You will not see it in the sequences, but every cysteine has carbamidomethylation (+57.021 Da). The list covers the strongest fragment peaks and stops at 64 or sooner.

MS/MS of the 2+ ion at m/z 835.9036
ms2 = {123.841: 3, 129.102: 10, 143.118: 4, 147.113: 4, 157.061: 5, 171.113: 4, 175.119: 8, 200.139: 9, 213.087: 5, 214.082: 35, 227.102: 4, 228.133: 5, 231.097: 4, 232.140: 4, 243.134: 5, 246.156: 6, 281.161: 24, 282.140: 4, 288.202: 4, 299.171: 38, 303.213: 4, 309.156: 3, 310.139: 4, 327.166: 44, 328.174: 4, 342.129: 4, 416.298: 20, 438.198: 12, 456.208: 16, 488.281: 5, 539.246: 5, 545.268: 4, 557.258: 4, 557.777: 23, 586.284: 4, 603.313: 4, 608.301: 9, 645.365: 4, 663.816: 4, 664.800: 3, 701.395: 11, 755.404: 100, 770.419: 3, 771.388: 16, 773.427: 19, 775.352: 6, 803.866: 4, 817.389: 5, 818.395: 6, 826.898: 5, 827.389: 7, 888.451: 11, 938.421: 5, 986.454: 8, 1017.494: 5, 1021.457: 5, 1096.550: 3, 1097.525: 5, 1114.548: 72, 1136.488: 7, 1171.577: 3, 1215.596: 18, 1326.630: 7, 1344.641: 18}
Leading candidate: [+27.9949]-QGIETPEDQNDLRK [90%]
PTMs: formylation on the N-terminus; Elemental formula: C68H111N21O28; Calculated mass: 1669.7907 Da; Error: +1.1 ppm; Matched intensity: 62%; Bond coverage: 12 of 13; Taxon: Homo sapiens; Residues the ladder does not order: N10-D11
Explained peaks: 129.102 y1-H2O, 143.118 int(GI-CO), 147.113 y1, 157.061 b1, 171.113 int(GI), 213.087 int(ET-H2O), 214.082 b2, 227.102 int(PE), 231.097 int(ET), 243.134 int(IE), 299.171 a3, 303.213 y2, 309.156 b3-H2O, 310.139 b3-NH3, 327.166 b3, 342.129 int(PED), 416.298 y3, 438.198 b4-H2O, 456.208 b4, 539.246 b5-H2O, 557.258 b5, 557.777 y9++, 608.301 y10++, 645.365 y5, 663.816 y11-H2O++, 773.427 y6, 826.898 parent-H2O++, 827.389 parent-NH3++, 888.451 y7, 1017.494 y8, 1097.525 y9-NH3, 1114.548 y9, 1215.596 y10, 1326.630 y11-H2O, 1344.641 y11

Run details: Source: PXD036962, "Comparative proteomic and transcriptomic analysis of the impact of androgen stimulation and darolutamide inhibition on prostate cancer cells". Taxon: Homo sapiens. Sample conditions: strain: VCaP; material: prostate cancer cell line. Digestion of the proteins employed trypsin. Instrument = Q Exactive Plus; fragmentation = HCD.